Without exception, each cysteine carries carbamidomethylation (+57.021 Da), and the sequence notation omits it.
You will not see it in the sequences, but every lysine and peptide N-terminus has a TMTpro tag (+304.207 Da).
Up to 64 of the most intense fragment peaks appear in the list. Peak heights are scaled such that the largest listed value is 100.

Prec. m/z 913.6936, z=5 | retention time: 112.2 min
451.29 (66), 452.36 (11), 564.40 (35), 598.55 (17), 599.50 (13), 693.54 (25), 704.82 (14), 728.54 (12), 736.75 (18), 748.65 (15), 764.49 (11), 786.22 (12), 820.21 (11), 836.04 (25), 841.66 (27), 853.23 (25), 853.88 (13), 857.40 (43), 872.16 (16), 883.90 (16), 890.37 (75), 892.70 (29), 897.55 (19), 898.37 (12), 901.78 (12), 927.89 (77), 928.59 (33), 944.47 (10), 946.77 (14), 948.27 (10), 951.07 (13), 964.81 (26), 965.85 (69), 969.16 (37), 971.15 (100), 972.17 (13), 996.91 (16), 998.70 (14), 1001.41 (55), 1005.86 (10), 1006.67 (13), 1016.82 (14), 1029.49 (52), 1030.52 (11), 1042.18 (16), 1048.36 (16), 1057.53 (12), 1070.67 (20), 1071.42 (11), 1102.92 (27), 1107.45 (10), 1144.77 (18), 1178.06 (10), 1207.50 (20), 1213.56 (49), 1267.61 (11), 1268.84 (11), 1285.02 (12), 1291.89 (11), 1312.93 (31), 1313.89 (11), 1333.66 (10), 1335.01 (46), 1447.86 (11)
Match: LAAAQADMESSKEPGLFDVVIINDSLDQAYAELK
Match probability: 90%
Mods: only the fixed ones
Molecular formula: C184[13C]21H330N42[15N]6O65S
Theoretical neutral mass: 4563.4240 Da
Error: +1.7 ppm
Intensity explained: 32%
Bond coverage: 11 of 33
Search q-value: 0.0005
Observed mass: 4563.432 Da
Residues the ladder does not order: L1-D7, M8-E13, P14-F17, D18-V20, N23-Q28, A29-Y30
Assignments: 971.15: b13++ | 451.29: y1 | 1335.01: b20++ | 564.40: y2 | 928.59: b7-NH3 | 1312.93: y21++ | 892.70: y13++ | 693.54: y3 | 836.04: y12++ | 1207.50: y27+++ | 1048.36: b15++ or y16++ | 998.70: y6 | 452.36: y1 iso1 | 1447.86: b22++ | 764.49: y4 | 1178.06: b17++

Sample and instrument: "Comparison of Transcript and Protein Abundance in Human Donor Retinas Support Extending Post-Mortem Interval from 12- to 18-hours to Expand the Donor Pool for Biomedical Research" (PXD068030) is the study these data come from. Material from Homo sapiens was analysed. Recorded for this sample: material: retina (macular punch inferior to fovea); mixed in multiplex: post-mortem interval 12 h and 18 h, 7 donors; fraction: high pH fraction 29% acetonitrile. The protease used was trypsin. The mass spectrometer used was Orbitrap Eclipse, with CID as the fragmentation method. Expect fragment mass errors of up to 0.5 m/z.